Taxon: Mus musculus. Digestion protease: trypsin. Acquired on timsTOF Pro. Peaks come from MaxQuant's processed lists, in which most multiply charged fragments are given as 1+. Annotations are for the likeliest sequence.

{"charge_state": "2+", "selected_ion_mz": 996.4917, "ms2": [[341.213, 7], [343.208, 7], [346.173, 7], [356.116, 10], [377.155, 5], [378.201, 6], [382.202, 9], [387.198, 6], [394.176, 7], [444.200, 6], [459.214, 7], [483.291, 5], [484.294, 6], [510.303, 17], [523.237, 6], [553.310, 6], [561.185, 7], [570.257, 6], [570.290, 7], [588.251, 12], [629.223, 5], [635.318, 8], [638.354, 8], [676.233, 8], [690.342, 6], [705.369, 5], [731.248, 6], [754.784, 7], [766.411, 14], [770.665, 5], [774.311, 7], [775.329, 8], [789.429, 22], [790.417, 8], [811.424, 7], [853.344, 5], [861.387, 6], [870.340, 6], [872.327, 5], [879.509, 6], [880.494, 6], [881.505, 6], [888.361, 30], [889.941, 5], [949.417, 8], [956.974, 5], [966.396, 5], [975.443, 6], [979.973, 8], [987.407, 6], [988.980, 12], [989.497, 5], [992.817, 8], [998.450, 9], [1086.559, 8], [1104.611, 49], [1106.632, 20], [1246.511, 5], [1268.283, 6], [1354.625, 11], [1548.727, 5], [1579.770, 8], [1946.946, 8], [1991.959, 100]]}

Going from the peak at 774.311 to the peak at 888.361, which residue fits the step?
gap=114.050; residue=asparagine (N); residue mass=114.043

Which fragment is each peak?
y4 510.30, y5 +Q 638.35, y6 +Q 766.41, y7 +L 879.51, y9 +PQ 1104.61, b4 459.21, b5 +E 588.25, b7 +EG 774.31, b8 +N 888.36, b12 1354.63, b8-18 870.34, p 1991.96

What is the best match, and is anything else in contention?
#1 LTEDEEGNPQLQQHQLI | confident